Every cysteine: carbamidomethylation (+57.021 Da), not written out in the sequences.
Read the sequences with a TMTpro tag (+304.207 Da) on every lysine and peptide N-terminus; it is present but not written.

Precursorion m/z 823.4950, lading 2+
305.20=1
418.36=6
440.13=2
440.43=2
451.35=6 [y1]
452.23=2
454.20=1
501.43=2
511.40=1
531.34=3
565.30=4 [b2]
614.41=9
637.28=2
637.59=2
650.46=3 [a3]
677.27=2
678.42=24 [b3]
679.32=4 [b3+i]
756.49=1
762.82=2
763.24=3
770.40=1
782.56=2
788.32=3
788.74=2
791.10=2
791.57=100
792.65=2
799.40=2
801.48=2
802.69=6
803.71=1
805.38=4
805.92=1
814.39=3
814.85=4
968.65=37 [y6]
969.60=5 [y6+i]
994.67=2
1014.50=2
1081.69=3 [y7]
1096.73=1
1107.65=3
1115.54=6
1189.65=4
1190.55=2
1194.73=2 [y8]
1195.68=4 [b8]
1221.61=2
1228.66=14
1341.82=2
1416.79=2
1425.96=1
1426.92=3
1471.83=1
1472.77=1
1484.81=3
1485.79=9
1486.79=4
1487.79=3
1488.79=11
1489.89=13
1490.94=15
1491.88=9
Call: M(ox)LIPSFSVK
Confidence: high, 99%
Modifications: oxidation on M1; Share of listed intensity explained: 24%; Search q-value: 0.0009; From protein: Putative cytochrome P450 (KY5_6369c, A0A291QIN3); Protein's organism: Streptomyces formicae; Residues the ladder does not order: P4-V8

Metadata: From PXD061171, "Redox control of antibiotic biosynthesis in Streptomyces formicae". The sample derives from Streptomyces formicae. Conditions of this sample: material: whole-cell biomass; medium: SFM agar; time: 5 days growth. The proteins were cleaved with trypsin. Spectra were recorded on Orbitrap Eclipse using CID fragmentation. Fragments were measured at unit resolution, so match them within 0.5 m/z.